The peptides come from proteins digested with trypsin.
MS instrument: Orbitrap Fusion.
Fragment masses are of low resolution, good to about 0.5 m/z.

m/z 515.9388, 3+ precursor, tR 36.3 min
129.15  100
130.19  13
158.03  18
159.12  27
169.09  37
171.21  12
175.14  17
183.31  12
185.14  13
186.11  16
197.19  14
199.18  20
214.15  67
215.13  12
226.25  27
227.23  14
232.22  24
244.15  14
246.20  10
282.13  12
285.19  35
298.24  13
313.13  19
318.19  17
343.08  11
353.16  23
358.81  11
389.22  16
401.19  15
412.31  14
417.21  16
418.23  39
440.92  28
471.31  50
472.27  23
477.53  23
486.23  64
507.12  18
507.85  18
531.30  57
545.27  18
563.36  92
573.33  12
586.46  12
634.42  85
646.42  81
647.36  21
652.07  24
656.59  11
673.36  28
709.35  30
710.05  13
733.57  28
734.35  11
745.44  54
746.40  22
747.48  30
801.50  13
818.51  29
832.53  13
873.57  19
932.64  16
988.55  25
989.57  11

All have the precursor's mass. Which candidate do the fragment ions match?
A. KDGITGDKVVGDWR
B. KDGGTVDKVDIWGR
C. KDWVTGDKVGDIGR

It is B, KDGGTVDKVDIWGR.

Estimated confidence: 99%
Assignments:
mz,ion
159.12,Imm-W
175.14,y1
214.15,y2-H2O
232.22,y2
244.15,b2
401.19,y3-NH3 or b8 2+
418.23,y3
531.30,y4
646.42,y5
647.36,y5 isotope
652.07,y12 2+
673.36,b7
709.35,y13 2+
745.44,y6
746.40,y6 isotope
801.50,b8
873.57,y7
988.55,y8
989.57,y8 isotope